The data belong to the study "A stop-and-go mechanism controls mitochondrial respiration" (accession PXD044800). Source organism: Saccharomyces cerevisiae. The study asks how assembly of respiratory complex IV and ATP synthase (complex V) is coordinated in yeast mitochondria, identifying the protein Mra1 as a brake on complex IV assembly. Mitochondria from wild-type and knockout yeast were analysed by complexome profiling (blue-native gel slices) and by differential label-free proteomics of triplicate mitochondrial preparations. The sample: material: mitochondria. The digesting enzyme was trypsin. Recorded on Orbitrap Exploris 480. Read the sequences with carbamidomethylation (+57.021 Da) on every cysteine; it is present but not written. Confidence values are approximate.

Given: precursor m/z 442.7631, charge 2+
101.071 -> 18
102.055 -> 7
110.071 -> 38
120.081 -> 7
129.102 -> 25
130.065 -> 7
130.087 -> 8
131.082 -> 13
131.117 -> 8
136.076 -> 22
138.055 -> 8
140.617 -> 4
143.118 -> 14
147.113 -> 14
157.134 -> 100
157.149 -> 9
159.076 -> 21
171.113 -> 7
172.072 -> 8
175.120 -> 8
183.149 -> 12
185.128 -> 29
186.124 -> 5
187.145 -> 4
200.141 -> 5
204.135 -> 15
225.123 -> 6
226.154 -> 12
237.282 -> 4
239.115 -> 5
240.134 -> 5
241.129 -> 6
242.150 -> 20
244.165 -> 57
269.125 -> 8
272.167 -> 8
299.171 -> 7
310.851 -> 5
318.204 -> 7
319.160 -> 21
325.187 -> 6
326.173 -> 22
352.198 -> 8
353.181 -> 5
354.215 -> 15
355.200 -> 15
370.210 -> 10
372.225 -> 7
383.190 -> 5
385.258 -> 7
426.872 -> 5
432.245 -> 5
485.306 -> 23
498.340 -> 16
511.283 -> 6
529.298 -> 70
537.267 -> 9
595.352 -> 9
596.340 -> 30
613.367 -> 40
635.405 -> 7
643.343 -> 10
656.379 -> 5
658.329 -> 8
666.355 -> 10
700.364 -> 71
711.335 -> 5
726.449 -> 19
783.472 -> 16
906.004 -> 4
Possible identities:
- TGLQLQPK 99%
Modified residues: none
Elemental formula: C39H69N11O12
Theoretical neutral mass: 883.5127 Da
Error: -1.2 ppm
Share of listed intensity explained: 33%
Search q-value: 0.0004
Observed mass: 883.512 Da
Stretches of unproven order: none
Fragment assignments: 147.11 -> y1, 244.17 -> y2, 372.23 -> y3, 485.31 -> y4, 613.37 -> y5, 726.45 -> y6, 783.47 -> y7, 159.08 -> b2, 129.10 -> y1-H2O, 130.09 -> y1-NH3, 226.15 -> y2-H2O, 354.22 -> y3-H2O, 355.20 -> y3-NH3, 596.34 -> y5-NH3, 383.19 -> b4-NH3, 131.08 -> a2, 299.17 -> GLQ internal, 370.21 -> QLQ internal, 101.07 -> immonium Q